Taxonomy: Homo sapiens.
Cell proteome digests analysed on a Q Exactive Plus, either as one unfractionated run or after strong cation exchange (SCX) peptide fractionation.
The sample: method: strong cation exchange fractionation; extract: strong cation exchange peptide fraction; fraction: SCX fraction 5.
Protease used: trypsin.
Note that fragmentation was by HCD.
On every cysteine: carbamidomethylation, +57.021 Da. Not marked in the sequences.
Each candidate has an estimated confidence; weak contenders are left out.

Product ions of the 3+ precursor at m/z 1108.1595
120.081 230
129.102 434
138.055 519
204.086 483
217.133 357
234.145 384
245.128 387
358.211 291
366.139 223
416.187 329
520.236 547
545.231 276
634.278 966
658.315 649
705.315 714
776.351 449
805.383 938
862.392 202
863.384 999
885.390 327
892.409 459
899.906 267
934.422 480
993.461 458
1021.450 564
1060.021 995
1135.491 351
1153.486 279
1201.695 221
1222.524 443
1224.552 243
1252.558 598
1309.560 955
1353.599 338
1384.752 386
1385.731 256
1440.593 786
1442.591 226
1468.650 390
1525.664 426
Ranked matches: {"RGSDELFSTCVTN(deam)GPFIMSSNSASAANGNDSK": 0.99}
Molecular formula: C135H212N40O54S2 | Precursor error: +1.6 ppm | Bond coverage: 23 of 31 | Protein: Polypyrimidine tract-binding protein 1 (PTBP1, P26599) | Position in protein: 14-45 | Taxon: Homo sapiens | Measured neutral mass: 3321.457 Da
Interpreted peaks: 863.384 y9, 634.278 y6, 1309.560 y14, 805.383 b7, 1440.593 y15, 705.315 y7, 658.315 b6, 1252.558 b11, 1021.450 y11, 520.236 y5, 934.422 y10, 892.409 b8, 993.461 b9, 776.351 y8, 1222.524 y13, 129.102 y1-H2O, 1525.664 b14, 245.128 int(PF), 234.145 y2, 217.133 int(PF-CO), 1135.491 y12, 1353.599 b12, 416.187 b4, 885.390 b16++, 358.211 int(PFI), 1153.486 b10, 545.231 b5, 120.081 Imm-F